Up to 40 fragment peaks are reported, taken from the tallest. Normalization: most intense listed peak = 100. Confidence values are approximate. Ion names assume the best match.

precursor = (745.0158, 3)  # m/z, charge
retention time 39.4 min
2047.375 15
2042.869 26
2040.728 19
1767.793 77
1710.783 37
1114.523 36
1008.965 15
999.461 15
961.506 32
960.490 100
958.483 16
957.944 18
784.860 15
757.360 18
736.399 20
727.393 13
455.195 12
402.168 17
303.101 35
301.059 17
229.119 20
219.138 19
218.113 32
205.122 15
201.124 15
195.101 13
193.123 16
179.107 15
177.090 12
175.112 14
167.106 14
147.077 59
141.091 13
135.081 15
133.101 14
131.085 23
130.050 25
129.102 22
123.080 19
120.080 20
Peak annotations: {"y1 +Q": 147.077, "y2 +A": 218.113, "b8": 757.360, "b11 +KND": 1114.523, "b15²⁺": 784.860, "b17 +AA": 1710.783, "b18 +G": 1767.793, "b19²⁺ +F": 957.944, "y1-NH3": 130.050, "b4-H2O²⁺": 205.122, "b20-H2O²⁺": 999.461, "int. PPME": 455.195, "imm(F)": 120.080}
Peptide matches:
1. RGNVAGDSKNDPPMEAAGFTAQ 0.90
Molecular formula: C92H145N29O34S
Calculated monoisotopic mass: 2232.0229 Da
Precursor error: +1.2 ppm
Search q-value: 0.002
Observed mass: 2232.026 Da
Residues the ladder does not order: R1-S8, K9-D11, P12-E15

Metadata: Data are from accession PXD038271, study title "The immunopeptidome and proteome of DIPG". The material is from Homo sapiens. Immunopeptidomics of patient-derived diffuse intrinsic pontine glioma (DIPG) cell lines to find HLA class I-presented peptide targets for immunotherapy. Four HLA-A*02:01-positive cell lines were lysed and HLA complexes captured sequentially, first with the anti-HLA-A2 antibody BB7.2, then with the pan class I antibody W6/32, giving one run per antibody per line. These peptides were analyzed without prior protease digestion.